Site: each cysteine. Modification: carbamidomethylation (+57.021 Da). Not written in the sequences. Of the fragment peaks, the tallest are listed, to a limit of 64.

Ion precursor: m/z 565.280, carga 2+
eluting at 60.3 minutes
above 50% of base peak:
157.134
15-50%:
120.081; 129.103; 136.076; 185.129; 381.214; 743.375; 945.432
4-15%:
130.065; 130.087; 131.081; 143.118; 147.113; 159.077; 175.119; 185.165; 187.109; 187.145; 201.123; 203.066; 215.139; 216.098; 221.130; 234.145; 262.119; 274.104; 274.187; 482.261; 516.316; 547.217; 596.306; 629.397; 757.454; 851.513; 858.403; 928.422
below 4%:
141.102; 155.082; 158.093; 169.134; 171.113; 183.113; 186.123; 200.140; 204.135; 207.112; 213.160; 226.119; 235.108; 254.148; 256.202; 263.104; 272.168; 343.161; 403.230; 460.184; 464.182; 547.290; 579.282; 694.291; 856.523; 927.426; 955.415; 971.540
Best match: ALSDFNTFSK (0.99)
PTMs: none
Elemental formula: C51H76N12O17
Matched intensity: 65%
Cleavages seen: 8 of 9
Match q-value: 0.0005
Measured neutral mass: 1128.545 Da
Interpreted peaks:
157.134  a2
945.432  y8
120.081  immonium F
185.129  b2
129.103  y1-H2O
381.214  y3
743.375  y6
147.113  y1
234.145  y2
130.087  y1-NH3
201.123  int. LS
482.261  y4
596.306  y5
262.119  int. FN
858.403  y7
203.066  int. SD
216.098  int. NT
183.113  int. LS-H2O
927.426  y8-H2O
235.108  int. FS
207.112  int. FS-CO
254.148  b3-H2O
464.182  int. SDFN
263.104  int. DF
579.282  y5-NH3

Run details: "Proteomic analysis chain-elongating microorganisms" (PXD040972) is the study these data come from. Recorded for this sample: organism: Clostridium kluyveri-dominated enrichment culture; material: cell pellet; medium: mineral medium. Digestion was done with trypsin. These are HCD spectra acquired on Q Exactive.